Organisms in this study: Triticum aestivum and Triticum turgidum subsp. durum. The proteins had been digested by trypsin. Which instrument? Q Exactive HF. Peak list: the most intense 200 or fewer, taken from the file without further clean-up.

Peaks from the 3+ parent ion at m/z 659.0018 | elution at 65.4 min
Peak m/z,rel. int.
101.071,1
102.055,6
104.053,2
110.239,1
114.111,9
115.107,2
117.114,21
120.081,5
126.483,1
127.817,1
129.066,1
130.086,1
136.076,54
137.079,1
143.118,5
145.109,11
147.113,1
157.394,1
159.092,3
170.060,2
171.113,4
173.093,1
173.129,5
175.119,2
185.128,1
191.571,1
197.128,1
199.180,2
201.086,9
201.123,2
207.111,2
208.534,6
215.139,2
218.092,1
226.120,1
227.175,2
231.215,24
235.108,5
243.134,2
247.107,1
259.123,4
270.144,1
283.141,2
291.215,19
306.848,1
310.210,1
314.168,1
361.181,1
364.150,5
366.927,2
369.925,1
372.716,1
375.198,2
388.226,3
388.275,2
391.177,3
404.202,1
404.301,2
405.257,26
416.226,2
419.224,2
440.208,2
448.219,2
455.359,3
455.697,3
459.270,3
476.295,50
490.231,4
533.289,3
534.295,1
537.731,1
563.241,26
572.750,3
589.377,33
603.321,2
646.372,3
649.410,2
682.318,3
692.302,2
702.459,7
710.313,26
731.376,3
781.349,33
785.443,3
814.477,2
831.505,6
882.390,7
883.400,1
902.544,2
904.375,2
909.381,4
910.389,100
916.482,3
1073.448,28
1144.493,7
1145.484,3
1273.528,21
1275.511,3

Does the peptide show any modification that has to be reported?
Yes, an iTRAQ 4-plex tag on the N-terminus and an iTRAQ 4-plex tag on K15.

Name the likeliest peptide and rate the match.
[iTRAQ4plex]-SESDFAEYAELIANK[iTRAQ4plex]
Assignment confidence: confident, 99%

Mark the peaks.
m/z 291.215: y1
m/z 405.257: y2
m/z 476.295: y3
m/z 589.377: y4
m/z 702.459: y5
m/z 831.505: y6
m/z 902.544: y7
m/z 361.181: b2
m/z 448.219: b3
m/z 563.241: b4
m/z 710.313: b5
m/z 781.349: b6
m/z 910.389: b7
m/z 1073.448: b8
m/z 1144.493: b9
m/z 1273.528: b10
m/z 388.226: y2-NH3
m/z 459.270: y3-NH3
m/z 814.477: y6-NH3
m/z 692.302: b5-H2O
m/z 682.318: a5
m/z 882.390: a7
m/z 173.093: int(AE-CO)
m/z 185.128: int(IA)
m/z 199.180: int(LI-CO)
m/z 201.086: int(AE)
m/z 207.111: int(YA-CO)
m/z 215.139: int(EL-CO)
m/z 227.175: int(LI)
m/z 235.108: int(YA)
m/z 243.134: int(EL)
m/z 314.168: int(AEL)
m/z 364.150: int(AEY)
m/z 102.055: imm(E)
m/z 120.081: imm(F)
m/z 136.076: imm(Y)
m/z 145.109: whole tag
m/z 114.111: reporter ion
m/z 115.107: reporter ion
m/z 117.114: reporter ion
m/z 137.079: imm(Y) iso1
m/z 883.400: a7 iso1

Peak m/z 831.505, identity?
m/z 831.505, ion y6, the last 6 residues (ELIANK), charge 1+.